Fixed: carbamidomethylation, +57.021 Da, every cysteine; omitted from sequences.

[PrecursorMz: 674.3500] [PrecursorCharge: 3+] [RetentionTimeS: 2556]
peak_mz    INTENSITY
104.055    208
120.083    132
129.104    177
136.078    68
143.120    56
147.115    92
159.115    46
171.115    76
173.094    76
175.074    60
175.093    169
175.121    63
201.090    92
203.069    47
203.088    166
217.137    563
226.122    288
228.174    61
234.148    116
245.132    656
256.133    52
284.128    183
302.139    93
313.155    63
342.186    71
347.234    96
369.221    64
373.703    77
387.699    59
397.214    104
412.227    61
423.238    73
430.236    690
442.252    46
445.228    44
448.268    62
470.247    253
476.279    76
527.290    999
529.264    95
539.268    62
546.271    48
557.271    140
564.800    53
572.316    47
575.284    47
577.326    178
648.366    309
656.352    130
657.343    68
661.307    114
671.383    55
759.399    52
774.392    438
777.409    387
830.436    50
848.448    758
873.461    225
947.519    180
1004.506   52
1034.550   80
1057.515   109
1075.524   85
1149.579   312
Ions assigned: immonium M (104.055); y1-H2O (129.104); y1 (147.115); a2 (175.093); b2 (203.088); y2 (234.148); EAT-H2O internal (284.128); EAT internal (302.139); y3 (347.234); b7^2 (387.699); b4 (445.228); y4 (476.279); b10-NH3^2 (529.264); y5 (577.326); y6 (648.366); b6 (661.307); y7-H2O (759.399); b7 (774.392); y7 (777.409); y8-H2O (830.436); y8 (848.448); b8 (873.461); y9 (947.519); y10 (1034.550); b10-NH3 (1057.515)
Hits: {"MANKTDLVNSVAEATELSK": "90%"}
PTMs: none
Matched intensity: 43%
Cleavages seen: 15 of 18
Source protein: HU family DNA-binding protein (hbs, A0A1D2JWY2)
Protein positions: 1-19
Residues whose order the peaks leave open: M1-A2, N3-K4, T5-D6

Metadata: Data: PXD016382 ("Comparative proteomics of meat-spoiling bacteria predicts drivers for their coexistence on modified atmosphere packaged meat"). Sample conditions: material: bacterial cells; medium: meat simulation medium; time: exponential growth phase. The enzyme used for digestion was trypsin. Instrument: Q Exactive HF-X, HCD.